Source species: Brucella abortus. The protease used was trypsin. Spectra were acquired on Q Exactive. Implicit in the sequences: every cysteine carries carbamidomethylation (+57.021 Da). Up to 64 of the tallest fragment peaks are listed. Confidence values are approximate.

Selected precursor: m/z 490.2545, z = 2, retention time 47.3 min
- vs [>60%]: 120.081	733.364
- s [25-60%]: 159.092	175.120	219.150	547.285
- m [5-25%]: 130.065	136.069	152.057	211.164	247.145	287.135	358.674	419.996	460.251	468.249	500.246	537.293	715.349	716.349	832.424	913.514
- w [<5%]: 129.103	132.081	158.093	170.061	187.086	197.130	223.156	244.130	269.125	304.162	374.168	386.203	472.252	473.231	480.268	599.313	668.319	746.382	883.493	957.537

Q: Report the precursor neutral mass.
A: 978.494 Da, found by subtracting 1.00728 from the m/z and multiplying the difference by 2.

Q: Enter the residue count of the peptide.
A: 8 residues in total.

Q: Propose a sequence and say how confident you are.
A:
1. FVWSGVER	99%

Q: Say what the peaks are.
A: 120.08: imm F, 158.09: y1-17, 159.09: imm W, 175.12: y1, 219.15: a2, 244.13: internal SGV, 247.15: b2, 287.14: y2-17, 304.16: y2, 358.67: y6-17^2, 386.20: y3-17, 460.25: y4, 547.29: y5, 715.35: y6-18, 733.36: y6, 832.42: y7

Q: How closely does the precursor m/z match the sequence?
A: Theoretical m/z 490.2534; mass error +2.2 ppm.

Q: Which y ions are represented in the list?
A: y1, y2, y4, y5, y6 and y7.

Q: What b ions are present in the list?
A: b2.